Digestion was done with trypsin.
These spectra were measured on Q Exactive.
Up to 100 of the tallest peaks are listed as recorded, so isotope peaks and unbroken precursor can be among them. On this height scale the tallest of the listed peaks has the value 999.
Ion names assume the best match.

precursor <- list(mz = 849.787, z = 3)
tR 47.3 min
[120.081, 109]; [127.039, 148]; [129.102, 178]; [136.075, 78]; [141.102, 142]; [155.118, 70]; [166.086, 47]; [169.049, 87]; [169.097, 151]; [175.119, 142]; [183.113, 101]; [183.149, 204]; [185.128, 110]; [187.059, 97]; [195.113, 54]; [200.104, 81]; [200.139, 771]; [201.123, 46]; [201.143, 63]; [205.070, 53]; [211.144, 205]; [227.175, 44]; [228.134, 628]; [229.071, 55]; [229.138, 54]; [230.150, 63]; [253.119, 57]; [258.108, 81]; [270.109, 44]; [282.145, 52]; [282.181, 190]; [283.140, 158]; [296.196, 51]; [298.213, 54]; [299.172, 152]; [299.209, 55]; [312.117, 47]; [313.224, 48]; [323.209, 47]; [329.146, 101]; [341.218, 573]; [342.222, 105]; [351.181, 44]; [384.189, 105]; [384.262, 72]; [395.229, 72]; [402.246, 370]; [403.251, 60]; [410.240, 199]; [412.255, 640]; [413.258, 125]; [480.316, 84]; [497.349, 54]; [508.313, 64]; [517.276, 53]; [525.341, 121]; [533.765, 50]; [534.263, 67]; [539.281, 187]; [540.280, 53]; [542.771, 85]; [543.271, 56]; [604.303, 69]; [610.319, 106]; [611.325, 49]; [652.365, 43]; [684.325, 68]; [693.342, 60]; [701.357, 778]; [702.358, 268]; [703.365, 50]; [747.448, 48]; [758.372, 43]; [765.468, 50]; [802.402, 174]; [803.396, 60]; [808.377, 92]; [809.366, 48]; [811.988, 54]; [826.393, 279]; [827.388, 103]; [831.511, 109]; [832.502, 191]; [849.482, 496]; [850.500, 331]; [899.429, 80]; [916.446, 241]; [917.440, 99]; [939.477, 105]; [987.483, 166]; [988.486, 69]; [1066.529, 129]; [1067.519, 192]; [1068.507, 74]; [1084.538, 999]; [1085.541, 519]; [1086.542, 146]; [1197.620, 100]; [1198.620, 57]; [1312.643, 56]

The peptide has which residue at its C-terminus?
Arginine (R).

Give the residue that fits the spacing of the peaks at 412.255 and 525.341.
Delta = 113.086; match: leucine or isoleucine (L/I) (residue mass 113.084).

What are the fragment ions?
141.102 PA-CO internal; 169.097 PA internal; 175.119 y(1); 183.149 LP-CO internal; 185.128 LA internal; 200.104 AQ internal; 200.139 a(2); 201.143 a(2) 13C; 211.144 LP internal; 227.175 IL internal; 228.134 b(2); 229.138 b(2) 13C; 258.108 QE internal; 282.181 ALP internal; 283.140 PAN internal; 298.213 ILA internal; 313.224 a(3); 323.209 b(3)-H2O; 329.146 AQE internal; 341.218 b(3); 342.222 b(3) 13C; 351.181 y(6)^2; 384.189 PANT internal; 384.262 a(4); 395.229 b(4)-NH3; 402.246 y(3); 403.251 y(3) 13C; 410.240 PLAQ internal; 412.255 b(4); 413.258 b(4) 13C; 508.313 b(5)-NH3; 517.276 y(4); 525.341 b(5); 533.765 y(10)-H2O^2; 534.263 y(10)-NH3^2; 539.281 PLAQE internal; 540.280 PLAQE internal 13C; 542.771 y(10)^2; 543.271 y(10)^2 13C; 604.303 y(5); 610.319 PLAQEA internal; 611.325 PLAQEA internal 13C; 684.325 y(6)-NH3; 701.357 y(6); 702.358 y(6) 13C; 703.365 y(6) 13C2; 802.402 y(7); 899.429 y(8)-NH3; 916.446 y(8); 987.483 y(9); 988.486 y(9) 13C; 1066.529 y(10)-H2O; 1067.519 y(10)-NH3; 1084.538 y(10); 1085.541 y(10) 13C; 1086.542 y(10) 13C2; 1197.620 y(11); 1198.620 y(11) 13C; 1312.643 y(12)

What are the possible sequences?
NILALPLAQEATDLPANTPSDVQR
Conf.: very strong

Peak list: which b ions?
b2, b3, b4 and b5.

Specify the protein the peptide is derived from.
Phosphoglycerate mutase-like protein (AA0117_g7219, A0A177DWC6, Alternaria alternata), residues 79 to 102.

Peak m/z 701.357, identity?
Peak m/z 701.357 -> y(6): the last 6 residues (PSDVQR), charge 1+.

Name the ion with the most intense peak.
m/z 1084.538 is due to y(10), that is, the last 10 residues (PANTPSDVQR), charge 1+.